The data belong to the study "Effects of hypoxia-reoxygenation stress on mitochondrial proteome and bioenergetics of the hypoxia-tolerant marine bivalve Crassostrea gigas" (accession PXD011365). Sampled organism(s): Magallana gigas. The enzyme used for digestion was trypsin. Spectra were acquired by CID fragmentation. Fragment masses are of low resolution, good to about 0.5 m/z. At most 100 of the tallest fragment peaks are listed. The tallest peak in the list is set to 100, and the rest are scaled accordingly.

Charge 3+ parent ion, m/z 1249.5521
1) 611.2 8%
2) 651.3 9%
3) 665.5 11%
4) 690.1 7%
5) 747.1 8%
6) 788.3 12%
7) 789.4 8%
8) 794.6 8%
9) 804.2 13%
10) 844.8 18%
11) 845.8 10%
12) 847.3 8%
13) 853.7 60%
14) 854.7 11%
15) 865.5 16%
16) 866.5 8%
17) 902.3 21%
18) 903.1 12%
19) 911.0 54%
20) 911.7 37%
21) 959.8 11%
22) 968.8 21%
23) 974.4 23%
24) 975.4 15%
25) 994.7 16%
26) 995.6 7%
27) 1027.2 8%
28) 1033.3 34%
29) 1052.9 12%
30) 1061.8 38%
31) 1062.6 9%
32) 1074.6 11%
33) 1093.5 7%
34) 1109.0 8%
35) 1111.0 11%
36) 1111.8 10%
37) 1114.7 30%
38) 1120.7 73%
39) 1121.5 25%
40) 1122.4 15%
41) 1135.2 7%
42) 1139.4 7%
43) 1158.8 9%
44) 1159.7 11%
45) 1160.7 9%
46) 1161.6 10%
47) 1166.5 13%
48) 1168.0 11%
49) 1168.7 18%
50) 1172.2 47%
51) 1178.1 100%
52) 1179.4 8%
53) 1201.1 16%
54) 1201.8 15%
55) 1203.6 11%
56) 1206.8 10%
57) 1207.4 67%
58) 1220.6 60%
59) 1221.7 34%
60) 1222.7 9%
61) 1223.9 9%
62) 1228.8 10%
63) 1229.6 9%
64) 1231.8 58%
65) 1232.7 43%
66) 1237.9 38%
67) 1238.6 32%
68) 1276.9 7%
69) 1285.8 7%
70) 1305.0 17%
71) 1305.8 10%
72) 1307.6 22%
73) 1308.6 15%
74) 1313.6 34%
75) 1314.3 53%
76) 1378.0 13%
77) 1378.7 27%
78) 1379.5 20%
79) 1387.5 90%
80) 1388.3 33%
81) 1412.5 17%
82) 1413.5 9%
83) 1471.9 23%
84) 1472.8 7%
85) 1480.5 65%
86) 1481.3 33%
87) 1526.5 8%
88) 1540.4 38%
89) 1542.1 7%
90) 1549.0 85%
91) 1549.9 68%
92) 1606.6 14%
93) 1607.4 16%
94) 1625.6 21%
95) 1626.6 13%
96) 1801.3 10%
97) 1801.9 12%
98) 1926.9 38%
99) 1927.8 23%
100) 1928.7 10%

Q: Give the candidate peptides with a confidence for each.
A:
1) SEGDFDHWFGAYNVGEDDVNNASPEEAEAYRKK 99%

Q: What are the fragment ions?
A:
- 611.2: y10^2
- 651.3: b6
- 665.5: y5
- 690.1: y12^2
- 747.1: y13^2
- 788.3: b7
- 789.4: b7 isotope
- 794.6: y6
- 853.7: y15^2
- 865.5: y7
- 866.5: y7 isotope
- 911.0: y16^2
- 968.8: y17^2
- 974.4: b8
- 975.4: b8 isotope
- 994.7: y8
- 995.6: y8 isotope
- 1033.3: y18^2
- 1061.8: y19^2
- 1093.5: a9
- 1111.0: y20^2
- 1168.0: y21^2
- 1201.1: b32^3
- 1203.6: y10-NH3
- 1220.6: y10 or b22^2
- 1307.6: y11
- 1308.6: y11 isotope
- 1313.6: y24^2
- 1378.7: y12
- 1379.5: y12 isotope
- 1387.5: y25^2
- 1412.5: b12
- 1413.5: b12 isotope
- 1480.5: y26^2
- 1526.5: b13
- 1542.1: b28^2
- 1549.0: y27^2
- 1606.6: y14 or y28^2
- 1625.6: b14
- 1626.6: b14 isotope
- 1926.9: b17
- 1927.8: b17 isotope

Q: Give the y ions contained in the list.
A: y5, y6, y7, y8, y10, y11, y12, y13, y15, y16, y17, y18, y19, y20, y21, y24, y25, y26 and y27.

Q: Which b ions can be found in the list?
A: b6, b7, b8, b12, b13, b14, b17, b28 and b32.